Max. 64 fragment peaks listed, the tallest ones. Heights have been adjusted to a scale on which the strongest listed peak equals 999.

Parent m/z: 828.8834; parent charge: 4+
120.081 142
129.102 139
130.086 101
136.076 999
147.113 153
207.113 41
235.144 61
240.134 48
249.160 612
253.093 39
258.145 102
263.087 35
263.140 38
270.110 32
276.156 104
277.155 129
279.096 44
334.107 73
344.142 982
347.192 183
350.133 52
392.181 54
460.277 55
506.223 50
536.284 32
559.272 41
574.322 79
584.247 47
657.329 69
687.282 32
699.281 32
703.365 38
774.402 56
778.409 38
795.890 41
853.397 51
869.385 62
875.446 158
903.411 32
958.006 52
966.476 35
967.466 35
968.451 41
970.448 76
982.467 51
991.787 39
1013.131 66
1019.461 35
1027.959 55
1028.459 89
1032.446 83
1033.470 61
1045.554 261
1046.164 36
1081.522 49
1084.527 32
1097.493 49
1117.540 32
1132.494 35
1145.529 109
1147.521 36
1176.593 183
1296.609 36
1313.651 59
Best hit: IYDAM(+15.99)LHDGLIDSFN(+0.98)NYHMGITAENIAEK
Confidence in the match: moderate
Runners-up: IYDAM(+15.99)LHDGLIDSFNN(+0.98)YHMGITAENIAEK [very low]
What each peak is under the best match:
ion	m/z
y1	147.113
y2	276.156
y3	347.192
y4	460.277
y5	574.322
y6	703.365
y7	774.402
y8	875.446
y10	1045.554
y11	1176.593
y12	1313.651
y12++	657.329
y14++	795.890
y15++	853.397
y17++	970.448
y18++	1027.959
b2	277.155
b3	392.181
b9	1032.446
b10	1145.529
b27+++	1013.131
y1-H2O	129.102
y1-NH3	130.086
y2-H2O	258.145
b9-CH4SO	968.451
a2	249.160
a10	1117.540
int. HD	253.093
int. YD	279.096
int. DAM(+15.99)	334.107
int. YDA	350.133
Imm-F	120.081
Imm-Y	136.076
y18++ M+1	1028.459

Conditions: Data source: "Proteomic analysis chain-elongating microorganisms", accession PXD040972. Digestion: trypsin. Fragmentation was carried out by HCD, with Q Exactive as the instrument.